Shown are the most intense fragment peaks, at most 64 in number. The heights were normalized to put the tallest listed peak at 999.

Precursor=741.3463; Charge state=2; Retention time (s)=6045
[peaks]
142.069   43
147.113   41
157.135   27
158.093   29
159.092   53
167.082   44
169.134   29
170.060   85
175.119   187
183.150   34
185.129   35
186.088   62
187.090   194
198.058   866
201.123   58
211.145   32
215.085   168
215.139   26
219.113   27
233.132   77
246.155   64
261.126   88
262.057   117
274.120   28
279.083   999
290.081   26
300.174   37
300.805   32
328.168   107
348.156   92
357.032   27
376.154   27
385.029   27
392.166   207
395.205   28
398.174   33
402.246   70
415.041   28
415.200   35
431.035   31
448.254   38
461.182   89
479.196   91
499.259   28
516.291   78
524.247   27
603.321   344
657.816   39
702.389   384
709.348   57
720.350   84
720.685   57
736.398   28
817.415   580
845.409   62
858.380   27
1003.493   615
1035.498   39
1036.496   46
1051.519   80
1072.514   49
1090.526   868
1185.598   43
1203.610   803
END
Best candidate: MM(ox)LSWDVSNGVAR - medium, 80% / M(ox)MLSWDVSNGVAR - very low, 20%
Positional isomers that this scan does not fully resolve.
Source protein: Urocanate hydratase (Uroc1, D3ZIC2)
What each peak is (top candidate): b2 at 279.083, y10 at 1090.526, y11 at 1203.610, y9 at 1003.493, y8 at 817.415, y7 at 702.389, y6 at 603.321, b3 at 392.166, y1 at 175.119, b2-64 at 215.085, b3-64 at 328.168, internal M(ox)LS at 348.156, b4 at 479.196, internal M(ox)L at 261.126, y5 at 516.291, internal M(ox)L-28 at 233.132, y4 at 402.246, y2 at 246.155, internal LS at 201.123, precursor-64^2+ at 709.348, imm(W) at 159.092, y10-18 at 1072.514, y11-18 at 1185.598, b4-64 at 415.200, y1-17 at 158.093, internal SW at 274.120, y5-17 at 499.259

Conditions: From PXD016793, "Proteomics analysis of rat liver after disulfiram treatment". organism=Rattus norvegicus. Sample details: strain: Sprague-Dawley; material: liver; treatment: none (standard diet alone); dose: 0 mg/kg body weight; medium: standard diet; time: 12 weeks. The digest was prepared with trypsin. Precursors were fragmented using HCD; instrument: Q Exactive.